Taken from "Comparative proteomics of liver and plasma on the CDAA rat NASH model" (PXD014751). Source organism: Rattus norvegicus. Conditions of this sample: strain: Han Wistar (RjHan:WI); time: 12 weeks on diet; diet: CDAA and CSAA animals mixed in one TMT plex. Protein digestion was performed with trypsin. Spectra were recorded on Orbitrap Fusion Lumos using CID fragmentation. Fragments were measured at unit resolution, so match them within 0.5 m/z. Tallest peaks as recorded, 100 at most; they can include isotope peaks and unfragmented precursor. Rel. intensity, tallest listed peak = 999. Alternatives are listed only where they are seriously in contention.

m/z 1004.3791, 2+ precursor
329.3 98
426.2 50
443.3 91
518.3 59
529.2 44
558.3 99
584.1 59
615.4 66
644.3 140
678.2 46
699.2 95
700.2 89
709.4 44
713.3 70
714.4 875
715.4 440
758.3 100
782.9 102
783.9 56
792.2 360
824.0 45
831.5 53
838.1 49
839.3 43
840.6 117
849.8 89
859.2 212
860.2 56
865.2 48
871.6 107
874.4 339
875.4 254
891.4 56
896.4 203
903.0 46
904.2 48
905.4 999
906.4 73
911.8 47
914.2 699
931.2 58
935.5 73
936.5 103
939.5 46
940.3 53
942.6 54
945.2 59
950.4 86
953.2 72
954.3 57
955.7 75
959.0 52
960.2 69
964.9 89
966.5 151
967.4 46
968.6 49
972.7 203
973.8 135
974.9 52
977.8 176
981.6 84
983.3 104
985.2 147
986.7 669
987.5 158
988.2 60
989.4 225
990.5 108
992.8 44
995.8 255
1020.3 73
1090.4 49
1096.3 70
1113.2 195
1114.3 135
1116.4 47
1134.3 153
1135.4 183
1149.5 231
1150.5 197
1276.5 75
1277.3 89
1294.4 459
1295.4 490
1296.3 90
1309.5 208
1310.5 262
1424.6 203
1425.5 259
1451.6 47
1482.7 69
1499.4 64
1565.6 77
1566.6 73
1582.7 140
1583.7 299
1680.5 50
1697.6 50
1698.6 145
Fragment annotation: y5 584.1, y6 +D 699.2, y7 +C[Carbamidomethyl] 859.2, y9 +DC[Carbamidomethyl] 1134.3, y10 +C[Carbamidomethyl] 1294.4, b1 +[TMT6plex]-V 329.3, b2 +N 443.3, b3 +D 558.3, b4 +G 615.4, b5 +V 714.4, b6 +C[Carbamidomethyl] 874.4, b7 +D 989.4, b8 +C[Carbamidomethyl] 1149.5, b9 +C[Carbamidomethyl] 1309.5, b10 +D 1424.6, b12 +GT 1582.7, b13 +D 1697.6, y9-H2O 1116.4, b5 isotope 715.4, y7 isotope 860.2, b7 isotope 990.5, b8 isotope 1150.5
Hits:
  [TMT6plex]-VNDGVC[Carbamidomethyl]DC[Carbamidomethyl]C[Carbamidomethyl]DGTDEY 99%
Mods: a TMT 6/10/11-plex tag on the N-terminus, carbamidomethylation on C6, carbamidomethylation on C8 and carbamidomethylation on C9; Formula: C75[13C]4H119N20[15N]O34S3; Calculated monoisotopic mass: 2006.7495 Da; Precursor mass error: -2.9 ppm; Matched intensity: 30%; Bond coverage: 12 of 14; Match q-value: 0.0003; Source protein: Glucosidase 2 subunit beta (Prkcsh, F7EM53); Observed mass: 2006.744 Da; Cleavage: one end was not made by the enzyme; Residues the ladder does not order: G11-T12, E14-Y15